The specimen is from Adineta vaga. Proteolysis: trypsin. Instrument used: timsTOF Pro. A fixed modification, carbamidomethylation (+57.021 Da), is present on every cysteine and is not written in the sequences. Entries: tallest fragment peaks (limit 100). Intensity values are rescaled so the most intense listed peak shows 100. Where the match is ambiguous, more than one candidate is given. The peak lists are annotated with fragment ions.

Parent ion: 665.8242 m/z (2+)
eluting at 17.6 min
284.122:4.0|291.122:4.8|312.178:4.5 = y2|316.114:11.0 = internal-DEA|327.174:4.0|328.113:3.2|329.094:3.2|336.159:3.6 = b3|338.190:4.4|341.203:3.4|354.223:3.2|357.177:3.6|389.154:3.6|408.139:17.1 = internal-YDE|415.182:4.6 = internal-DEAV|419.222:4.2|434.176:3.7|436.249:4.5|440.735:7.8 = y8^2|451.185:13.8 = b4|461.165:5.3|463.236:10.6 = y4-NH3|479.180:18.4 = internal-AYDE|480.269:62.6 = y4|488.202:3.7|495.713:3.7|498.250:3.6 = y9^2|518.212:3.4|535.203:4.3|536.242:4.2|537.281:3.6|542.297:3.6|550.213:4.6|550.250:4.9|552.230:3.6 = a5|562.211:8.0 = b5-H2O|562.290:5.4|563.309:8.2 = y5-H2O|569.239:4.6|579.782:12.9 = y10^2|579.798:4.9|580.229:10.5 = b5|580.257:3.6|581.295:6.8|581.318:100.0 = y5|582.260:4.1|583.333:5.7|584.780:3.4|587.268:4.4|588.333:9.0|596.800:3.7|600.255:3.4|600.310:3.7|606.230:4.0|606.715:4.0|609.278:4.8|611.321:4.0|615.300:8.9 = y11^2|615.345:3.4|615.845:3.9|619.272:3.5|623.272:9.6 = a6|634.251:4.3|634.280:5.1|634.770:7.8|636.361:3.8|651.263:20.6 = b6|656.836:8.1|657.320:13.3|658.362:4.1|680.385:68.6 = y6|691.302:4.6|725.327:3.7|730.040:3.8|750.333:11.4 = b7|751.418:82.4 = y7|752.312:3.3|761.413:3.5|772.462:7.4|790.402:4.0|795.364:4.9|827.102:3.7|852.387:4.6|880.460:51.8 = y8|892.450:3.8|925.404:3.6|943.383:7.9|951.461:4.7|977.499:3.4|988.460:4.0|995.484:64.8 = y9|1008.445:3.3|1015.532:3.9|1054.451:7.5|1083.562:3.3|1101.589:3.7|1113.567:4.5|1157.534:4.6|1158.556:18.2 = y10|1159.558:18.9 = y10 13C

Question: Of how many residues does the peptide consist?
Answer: 12 residues in total.

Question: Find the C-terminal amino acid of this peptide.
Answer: R, that is, arginine.

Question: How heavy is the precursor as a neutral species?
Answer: The m/z less the proton mass (1.00728), all multiplied by 2, is 1329.634 Da.

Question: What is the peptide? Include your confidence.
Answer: TAYDEAVTPAHR
How sure: very strong, 99%

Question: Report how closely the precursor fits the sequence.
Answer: We calculate m/z 665.8229, so the error is +1.9 ppm.

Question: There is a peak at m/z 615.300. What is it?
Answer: The peak at m/z 615.300 belongs to y11^2, i.e. the last 11 residues (AYDEAVTPAHR), charge 2+.